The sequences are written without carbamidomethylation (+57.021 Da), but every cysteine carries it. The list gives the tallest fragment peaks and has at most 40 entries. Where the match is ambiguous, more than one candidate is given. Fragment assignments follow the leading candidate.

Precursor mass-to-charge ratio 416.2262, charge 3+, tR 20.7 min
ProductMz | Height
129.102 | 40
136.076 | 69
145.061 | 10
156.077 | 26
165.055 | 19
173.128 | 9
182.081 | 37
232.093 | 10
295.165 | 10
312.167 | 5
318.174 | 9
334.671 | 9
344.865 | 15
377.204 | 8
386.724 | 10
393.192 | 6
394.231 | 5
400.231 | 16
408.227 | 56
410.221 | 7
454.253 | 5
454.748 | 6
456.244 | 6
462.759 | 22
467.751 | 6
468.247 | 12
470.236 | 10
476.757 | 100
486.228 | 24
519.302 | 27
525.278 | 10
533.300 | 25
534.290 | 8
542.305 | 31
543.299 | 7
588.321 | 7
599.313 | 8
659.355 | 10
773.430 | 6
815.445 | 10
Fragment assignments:
* 182.081 = y1+ +Y
* 295.165 = y2+ +L
* 400.231 = b4+
* 815.445 = b8+
* 408.227 = b8++
* 476.757 = b9++ +H
* 533.300 = b10++ +L
* 312.167 = b3-NH3+
* 470.236 = b5-NH3+
* 467.751 = b9-H2O++
* 468.247 = b9-NH3++
* 410.221 = p-H2O+++
* 136.076 = imm. Y
Rank 1: TRAASTARHLY
Probability correct: 99%
Formula: C53H87N19O16
Error: -0.8 ppm
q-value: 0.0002
Source protein: Small ribosomal subunit protein eS19 (RPS19, P39019)
Residues: 55-65
Species: Homo sapiens

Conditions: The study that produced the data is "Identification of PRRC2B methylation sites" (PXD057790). Organism of origin: Homo sapiens. Recorded for this sample: strain: HEK 293T; extract: chymotrypsin digest. Peptides were produced with chymotrypsin as the protease. The instrument in this experiment was Q Exactive; ions were fragmented by HCD.